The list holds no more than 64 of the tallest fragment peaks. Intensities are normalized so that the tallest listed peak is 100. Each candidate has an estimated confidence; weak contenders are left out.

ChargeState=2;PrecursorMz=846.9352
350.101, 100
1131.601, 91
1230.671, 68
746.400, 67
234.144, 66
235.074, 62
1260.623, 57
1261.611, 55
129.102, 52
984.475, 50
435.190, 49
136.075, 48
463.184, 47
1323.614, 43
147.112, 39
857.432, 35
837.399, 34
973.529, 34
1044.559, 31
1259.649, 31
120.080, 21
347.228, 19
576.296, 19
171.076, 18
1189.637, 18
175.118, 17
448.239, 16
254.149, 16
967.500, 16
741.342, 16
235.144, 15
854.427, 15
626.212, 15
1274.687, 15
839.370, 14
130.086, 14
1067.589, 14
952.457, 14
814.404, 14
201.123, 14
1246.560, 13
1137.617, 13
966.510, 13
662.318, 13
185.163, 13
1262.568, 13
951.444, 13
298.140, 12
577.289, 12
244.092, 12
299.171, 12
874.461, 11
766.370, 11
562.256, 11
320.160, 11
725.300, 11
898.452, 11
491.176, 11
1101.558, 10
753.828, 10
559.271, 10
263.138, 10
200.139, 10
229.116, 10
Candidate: M[Oxidation]SDIVSAVQGIQDVSK - 90%
Chemical formula: C70H121N19O27S | Monoisotopic mass: 1691.8400 Da | Mass error: +9.4 ppm | Explained intensity: 54% | Cleavages seen: 12 of 15 | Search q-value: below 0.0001 | Species: Mytilus edulis | Precursor neutral mass: 1691.856 Da
Peak identities:
350.101, 100 = b3
1131.601, 91 = y11
1230.671, 68 = y12
746.400, 67 = y7
234.144, 66 = y2
235.074, 62 = b2
1260.623, 57 = n/a
1261.611, 55 = n/a
129.102, 52 = y1-H2O
984.475, 50 = n/a
435.190, 49 = a4
136.075, 48 = n/a
463.184, 47 = b4
1323.614, 43 = n/a
147.112, 39 = y1
857.432, 35 = y8-NH3
837.399, 34 = n/a
973.529, 34 = y9
1044.559, 31 = y10
1259.649, 31 = n/a
120.080, 21 = n/a
347.228, 19 = n/a
576.296, 19 = y5
171.076, 18 = b2-CH4SO
1189.637, 18 = n/a
175.118, 17 = n/a
448.239, 16 = y4
254.149, 16 = n/a
967.500, 16 = n/a
741.342, 16 = n/a
235.144, 15 = n/a
854.427, 15 = n/a
626.212, 15 = n/a
1274.687, 15 = n/a
839.370, 14 = n/a
130.086, 14 = y1-NH3
1067.589, 14 = n/a
952.457, 14 = n/a
814.404, 14 = n/a
201.123, 14 = int DI-CO
1246.560, 13 = n/a
1137.617, 13 = n/a
966.510, 13 = n/a
662.318, 13 = n/a
185.163, 13 = n/a
1262.568, 13 = n/a
951.444, 13 = n/a
298.140, 12 = n/a
577.289, 12 = n/a
244.092, 12 = int QD
299.171, 12 = int AVQ
874.461, 11 = y8
766.370, 11 = n/a
562.256, 11 = b5
320.160, 11 = n/a
725.300, 11 = n/a
898.452, 11 = n/a
491.176, 11 = n/a
1101.558, 10 = n/a
753.828, 10 = n/a
559.271, 10 = y5-NH3
263.138, 10 = n/a
200.139, 10 = n/a
229.116, 10 = int DI

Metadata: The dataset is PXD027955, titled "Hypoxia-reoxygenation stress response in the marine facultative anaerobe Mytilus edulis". Sample species: Mytilus edulis. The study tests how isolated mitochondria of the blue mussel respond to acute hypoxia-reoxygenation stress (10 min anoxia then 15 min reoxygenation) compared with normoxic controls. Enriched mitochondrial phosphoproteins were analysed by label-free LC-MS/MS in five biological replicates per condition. Conditions of this sample: material: digestive gland mitochondria; extract: phosphoprotein enrichment; treatment: hypoxia-reoxygenation (10 min anoxia, 15 min reoxygenation). Cleavage enzyme: trypsin. Acquired on Q Exactive.